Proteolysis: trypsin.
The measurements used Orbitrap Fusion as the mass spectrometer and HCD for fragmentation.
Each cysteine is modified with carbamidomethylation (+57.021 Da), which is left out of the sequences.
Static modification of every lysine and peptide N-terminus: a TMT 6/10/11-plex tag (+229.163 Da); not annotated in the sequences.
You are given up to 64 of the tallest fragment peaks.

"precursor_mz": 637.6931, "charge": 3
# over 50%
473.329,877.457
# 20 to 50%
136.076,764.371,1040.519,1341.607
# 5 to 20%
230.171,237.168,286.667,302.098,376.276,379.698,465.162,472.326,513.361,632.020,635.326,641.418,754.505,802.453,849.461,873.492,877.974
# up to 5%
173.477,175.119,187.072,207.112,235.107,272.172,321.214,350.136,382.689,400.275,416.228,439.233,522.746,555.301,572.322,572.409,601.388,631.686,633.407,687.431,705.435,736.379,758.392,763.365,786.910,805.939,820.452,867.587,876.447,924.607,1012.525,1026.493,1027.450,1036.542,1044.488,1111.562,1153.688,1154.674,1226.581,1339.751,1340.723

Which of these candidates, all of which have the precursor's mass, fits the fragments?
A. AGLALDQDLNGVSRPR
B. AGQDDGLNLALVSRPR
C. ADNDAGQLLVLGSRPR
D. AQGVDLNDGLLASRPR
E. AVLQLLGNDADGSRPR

It is E, AVLQLLGNDADGSRPR.

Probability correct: 99%
Identified fragments:
y5++: 286.667
b4+: 641.418
tag ion: 230.171
b5+: 754.505
y7++: 379.698
b3+: 513.361
precursor-NH3+++: 632.020
b9+: 1153.688
b2+: 400.275
y10-NH3+: 1027.450
precursor-H2O+++: 631.686
b11+: 1339.751
b6+: 867.587
y2+: 272.172
y10+: 1044.488
y5+: 572.322
y15++: 805.939
y7+: 758.392
b7+: 924.607
y1+: 175.119
y5-NH3+: 555.301
y10++: 522.746
b14++: 820.452